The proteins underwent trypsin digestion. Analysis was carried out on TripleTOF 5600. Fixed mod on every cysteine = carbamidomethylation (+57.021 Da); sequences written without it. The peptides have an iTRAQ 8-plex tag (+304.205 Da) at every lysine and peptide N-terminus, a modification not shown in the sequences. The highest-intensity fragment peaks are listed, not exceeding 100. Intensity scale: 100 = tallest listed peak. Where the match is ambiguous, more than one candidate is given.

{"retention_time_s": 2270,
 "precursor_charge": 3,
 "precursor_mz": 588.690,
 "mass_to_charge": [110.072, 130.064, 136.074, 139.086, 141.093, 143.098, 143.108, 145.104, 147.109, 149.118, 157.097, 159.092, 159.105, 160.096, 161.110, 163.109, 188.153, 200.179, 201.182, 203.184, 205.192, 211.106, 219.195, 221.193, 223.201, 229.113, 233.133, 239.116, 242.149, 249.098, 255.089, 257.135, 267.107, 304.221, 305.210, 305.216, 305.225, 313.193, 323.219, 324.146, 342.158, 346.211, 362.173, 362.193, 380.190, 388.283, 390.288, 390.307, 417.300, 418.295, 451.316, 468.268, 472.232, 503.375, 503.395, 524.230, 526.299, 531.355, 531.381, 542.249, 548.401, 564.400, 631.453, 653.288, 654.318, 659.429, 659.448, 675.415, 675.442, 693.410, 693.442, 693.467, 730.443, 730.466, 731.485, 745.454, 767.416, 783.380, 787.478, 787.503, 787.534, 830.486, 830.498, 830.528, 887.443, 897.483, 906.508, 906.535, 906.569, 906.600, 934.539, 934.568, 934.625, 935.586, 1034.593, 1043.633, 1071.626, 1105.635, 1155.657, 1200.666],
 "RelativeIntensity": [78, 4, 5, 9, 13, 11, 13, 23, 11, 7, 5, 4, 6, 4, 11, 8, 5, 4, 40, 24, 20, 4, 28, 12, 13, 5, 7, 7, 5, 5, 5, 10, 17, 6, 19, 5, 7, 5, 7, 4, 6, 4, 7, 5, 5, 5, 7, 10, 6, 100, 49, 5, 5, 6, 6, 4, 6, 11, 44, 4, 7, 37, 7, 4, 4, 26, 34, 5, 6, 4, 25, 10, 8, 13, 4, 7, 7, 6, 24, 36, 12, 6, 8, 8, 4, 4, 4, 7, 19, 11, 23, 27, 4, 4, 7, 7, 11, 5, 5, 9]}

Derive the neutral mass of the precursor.
The m/z less the proton mass (1.00728), all multiplied by 3, is 1763.048 Da.

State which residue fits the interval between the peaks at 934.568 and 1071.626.
Between the peaks lies a gap of 137.058, matching histidine (H), for which the residue mass is 137.059.

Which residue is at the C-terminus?
K, that is, lysine.

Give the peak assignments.
451.316: y1 +K, 564.400: y2 +L, 693.442: y3 +E, 830.498: y4 +H, 1034.593: y6 +GF, 1105.635: y7 +A, 418.295: b1 +L, 531.381: b2 +L, 659.448: b3 +Q, 730.466: b4 +A, 787.503: b5 +G, 934.568: b6 +F, 1071.626: b7 +H, 1200.666: b8 +E, 675.442: y3-H2O, 390.307: a1, 503.395: a2, 631.453: a3, 906.569: a6, 1043.633: a7, 239.116: internal HE-CO, 242.149: internal LQ, 249.098: internal HE-H2O, 267.107: internal HE, 342.158: internal GFH, 380.190: internal HEL, 110.072: imm(H), 305.210: tag ion

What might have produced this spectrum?
LLQAGFHELK (99%)

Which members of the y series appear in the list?
y1, y2, y3, y4, y6 and y7.

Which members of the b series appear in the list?
b1, b2, b3, b4, b5, b6, b7 and b8.